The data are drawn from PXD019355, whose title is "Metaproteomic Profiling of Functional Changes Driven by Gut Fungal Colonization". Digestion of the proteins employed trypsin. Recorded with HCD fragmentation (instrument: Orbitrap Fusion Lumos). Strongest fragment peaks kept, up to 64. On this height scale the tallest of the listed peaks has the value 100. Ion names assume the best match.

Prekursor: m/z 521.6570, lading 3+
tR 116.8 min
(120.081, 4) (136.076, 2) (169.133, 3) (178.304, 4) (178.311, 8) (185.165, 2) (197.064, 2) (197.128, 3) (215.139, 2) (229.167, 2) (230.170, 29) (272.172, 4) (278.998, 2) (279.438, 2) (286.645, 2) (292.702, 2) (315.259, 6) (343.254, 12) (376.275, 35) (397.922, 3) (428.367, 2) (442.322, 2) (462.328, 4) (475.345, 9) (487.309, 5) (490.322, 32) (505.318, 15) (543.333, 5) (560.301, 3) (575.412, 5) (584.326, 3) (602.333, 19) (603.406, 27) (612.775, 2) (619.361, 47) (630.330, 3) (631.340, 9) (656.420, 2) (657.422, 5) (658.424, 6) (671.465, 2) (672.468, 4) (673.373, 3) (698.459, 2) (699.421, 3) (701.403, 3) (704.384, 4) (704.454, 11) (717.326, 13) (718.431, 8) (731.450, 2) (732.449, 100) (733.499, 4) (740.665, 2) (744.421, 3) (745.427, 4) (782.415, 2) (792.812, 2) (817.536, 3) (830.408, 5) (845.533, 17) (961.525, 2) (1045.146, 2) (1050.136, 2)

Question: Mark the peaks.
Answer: y1 at 376.275; y2 at 505.318; y3 at 619.361; y4 at 718.431; b1 at 343.254; b2 at 490.322; b3 at 603.406; b4 at 732.449; b5 at 845.533; y2-H2O at 487.309; y3-NH3 at 602.333; y4-NH3 at 701.403; a1 at 315.259; a2 at 462.328; a3 at 575.412; a4 at 704.454; a5 at 817.536; immonium F at 120.081; tag ion at 230.170

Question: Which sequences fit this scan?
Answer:
1) [TMT6plex]-LFLEIVNEK[TMT6plex]	very strong

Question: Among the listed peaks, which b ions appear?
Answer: b1, b2, b3, b4 and b5.